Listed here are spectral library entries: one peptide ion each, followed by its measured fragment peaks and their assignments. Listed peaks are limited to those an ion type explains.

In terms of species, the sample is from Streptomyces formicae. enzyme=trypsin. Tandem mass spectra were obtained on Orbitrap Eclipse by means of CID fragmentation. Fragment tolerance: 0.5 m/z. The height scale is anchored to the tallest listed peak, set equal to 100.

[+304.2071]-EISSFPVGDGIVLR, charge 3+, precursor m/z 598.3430
{463.31, 100} [y9 2+]
{868.44, 66} [b5]
{925.55, 47} [y9]
{729.47, 24} [y7]
{703.44, 23} [b4-H2O]
{926.53, 19} [y9 iso1]
{869.34, 18} [b5 iso1]
{721.44, 18} [b4]
{483.27, 16} [y4-NH3 or b6 2+]
{532.77, 14} [b7 2+]
{703.94, 11} [b11 2+]
{536.85, 10} [y10 2+]
{561.26, 10} [b8 2+]
{387.28, 10} [y3]
{828.51, 9} [y8]
{580.29, 9} [y11 2+]
{753.38, 8} [b12 2+]
{672.34, 8} [y6]
{730.44, 6} [y7 iso1]
{557.35, 5} [y5]
{647.35, 5} [b10 2+]
{722.40, 4} [b4 iso1]
Conf.: 99%

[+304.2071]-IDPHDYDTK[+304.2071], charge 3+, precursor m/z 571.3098
{590.30, 100} [y7 2+]
{533.32, 69} [b2]
{534.28, 10} [b2 iso1]
{552.33, 3} [y2]
{945.51, 3} [y5]
{541.93, 2} [y6 2+]
{830.49, 2} [y4]
{667.38, 2} [y3]
{451.28, 1} [y1]
Conf.: 99%

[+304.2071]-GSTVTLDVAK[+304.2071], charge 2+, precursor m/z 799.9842
{978.52, 100} [b7]
{621.42, 79} [y3]
{1077.55, 54} [b8]
{1148.69, 51} [b9]
{950.55, 44} [y6]
{522.38, 43} [y2]
{791.00, 36} [p-H2O 2+]
{451.27, 35} [y1]
{649.32, 26} [b4]
{750.46, 25} [b5]
{736.40, 24} [y4]
{863.53, 18} [b6]
{550.29, 15} [b3]
{849.54, 13} [y5]
{979.52, 13} [b7 iso1]
{1049.65, 12} [y7]
{1150.67, 11} [y8]
{1149.62, 11} [b9 iso1]
{1237.72, 9} [y9]
{845.63, 7} [b6-H2O]
{951.61, 5} [y6 iso1]
{449.21, 5} [b2]
{362.22, 5} [b1]
{650.16, 4} [b4 iso1]
Conf.: 99%

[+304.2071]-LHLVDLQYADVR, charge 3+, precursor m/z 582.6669
{737.32, 100} [b10 2+]
{274.17, 54} [y2]
{441.79, 43} [b5 2+]
{562.32, 26} [b7 2+]
{623.33, 25} [y5]
{334.71, 24} [b3 2+]
{555.33, 21} [b2]
{278.17, 21} [b2 2+]
{979.46, 20} [y8]
{751.35, 17} [y6]
{384.22, 17} [b4 2+]
{498.33, 17} [b6 2+]
{643.86, 11} [b8 2+]
{460.26, 11} [y4]
{418.22, 9} [b1]
{556.37, 8} [b2 iso1]
{864.42, 6} [y7]
{1078.46, 6} [y9]
{389.25, 5} [y3]
{679.44, 4} [b9 2+]
{668.38, 3} [b3]
Conf.: 99%

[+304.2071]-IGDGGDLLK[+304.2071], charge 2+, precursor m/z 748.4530
{906.48, 100} [y6]
{590.32, 98} [b3]
{677.49, 85} [y3]
{451.31, 77} [y1]
{819.42, 74} [b6]
{1078.58, 63} [y8]
{739.39, 61} [p-H2O 2+]
{1045.56, 40} [b8]
{418.26, 28} [b1]
{932.45, 24} [b7]
{564.43, 18} [y2]
{820.59, 15} [b6 iso1]
{647.27, 12} [b4]
{907.53, 11} [y6 iso1]
{849.57, 11} [y5]
Conf.: 99%